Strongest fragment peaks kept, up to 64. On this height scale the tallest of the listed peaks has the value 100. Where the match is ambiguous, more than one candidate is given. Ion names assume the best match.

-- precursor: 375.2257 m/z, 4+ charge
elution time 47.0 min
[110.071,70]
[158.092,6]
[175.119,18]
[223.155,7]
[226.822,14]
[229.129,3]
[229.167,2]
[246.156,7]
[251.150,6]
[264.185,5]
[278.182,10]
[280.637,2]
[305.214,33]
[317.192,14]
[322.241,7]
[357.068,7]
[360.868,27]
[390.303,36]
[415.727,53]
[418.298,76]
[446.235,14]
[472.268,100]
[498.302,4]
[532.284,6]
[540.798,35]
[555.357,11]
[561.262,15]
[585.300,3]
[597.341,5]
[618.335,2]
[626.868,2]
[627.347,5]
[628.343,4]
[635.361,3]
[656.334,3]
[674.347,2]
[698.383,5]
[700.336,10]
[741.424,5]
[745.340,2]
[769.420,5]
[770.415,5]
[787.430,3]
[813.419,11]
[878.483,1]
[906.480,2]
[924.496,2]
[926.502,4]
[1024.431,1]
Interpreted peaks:
175.12 y1
246.16 y2
317.19 y3
446.24 y4
561.26 y5
415.73 y7++
472.27 y8++
540.80 y9++
360.87 y9+++
418.30 b1
555.36 b2
278.18 b2++
626.87 b8++
158.09 y1-NH3
229.13 y2-NH3
700.34 y6-NH3
813.42 y7-NH3
926.50 y8-NH3
532.28 y9-NH3++
390.30 a1
223.16 int HL-CO
251.15 int HL
498.30 int LLRD
110.07 imm H
305.21 cleaved tag
Possible identities:
#1 [TMTpro]-IHLLRDEAAR, 0.99
Matched intensity: 86% | Bonds covered: 8 of 9 | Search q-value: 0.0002 | From protein: Cation efflux system protein, AcrB/AcrD/AcrF family protein (Bd2226, Q6ML00) | Protein positions: 686-695 | Measured neutral mass: 1496.874 Da | Order not shown by the fragments: L4-R5

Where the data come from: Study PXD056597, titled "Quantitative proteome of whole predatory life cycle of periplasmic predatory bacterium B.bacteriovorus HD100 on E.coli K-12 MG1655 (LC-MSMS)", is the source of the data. The sample material stems from Bdellovibrio bacteriovorus HD100. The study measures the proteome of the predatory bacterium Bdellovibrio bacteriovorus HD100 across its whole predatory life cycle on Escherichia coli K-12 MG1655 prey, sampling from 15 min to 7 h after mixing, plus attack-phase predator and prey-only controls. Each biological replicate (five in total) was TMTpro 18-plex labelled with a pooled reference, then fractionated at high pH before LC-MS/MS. The sample: strain: HD100 and K-12 MG1655; material: cell pellet; genotype: wild type; medium: Ca/HEPES buffer. Cleaved with trypsin. For these measurements the instrument was Orbitrap Fusion Lumos.